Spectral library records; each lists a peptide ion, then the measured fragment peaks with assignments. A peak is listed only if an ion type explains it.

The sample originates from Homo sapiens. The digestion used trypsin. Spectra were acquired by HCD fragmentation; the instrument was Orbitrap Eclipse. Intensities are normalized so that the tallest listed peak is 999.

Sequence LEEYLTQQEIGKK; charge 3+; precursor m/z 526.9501
129.102 999 y1-H2O
136.076 645 Imm-Y
147.113 616 y1
215.138 791 a2
243.134 298 b2
332.227 238 y3
702.410 313 y6
830.480 342 y7
931.510 729 y8
Probability: 99%

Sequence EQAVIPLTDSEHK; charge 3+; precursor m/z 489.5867
129.102 873 y1-H2O
147.113 522 y1
258.110 447 b2
311.135 370 b3-H2O
454.729 860 y8-H2O^2
463.732 900 y8^2
541.304 434 b5
615.273 477 y5
716.318 999 y6
829.404 593 y7
926.469 676 y8
Probability: 99%

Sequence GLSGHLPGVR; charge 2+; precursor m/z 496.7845
143.118 787 a2
158.092 266 y1-NH3
171.112 262 b2
175.119 999 y1
240.134 274 b3-H2O
339.706 363 y6^2
411.732 530 y8^2
452.225 221 b5
541.344 695 y5
565.306 299 b6
678.398 191 y6
735.423 292 y7
822.447 848 y8
Probability: 99%

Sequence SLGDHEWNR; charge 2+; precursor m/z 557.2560
173.128 990 a2
175.119 697 y1
201.123 350 b2
371.177 333 y5^2
448.195 331 y7-H2O^2
457.195 516 y7^2
475.239 526 y3
604.274 573 y4
741.350 434 y5
913.390 999 y7
Probability: 99%

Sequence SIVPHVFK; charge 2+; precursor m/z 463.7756
120.081 106 Imm-F
129.102 124 y1-H2O
130.086 65 y1-NH3
147.113 72 y1
173.128 999 a2
201.123 536 b2
209.139 57 int(HV-CO)
235.119 346 int(PH)
237.134 105 int(HV)
265.658 52 y4^2
294.181 65 y2
314.184 138 y5^2
334.186 164 int(VPH)
363.718 86 y6^2
393.249 108 y3
433.256 59 int(VPHV)
481.256 74 int(PHVF)
530.306 165 y4
627.358 649 y5
726.430 293 y6
Probability: 99%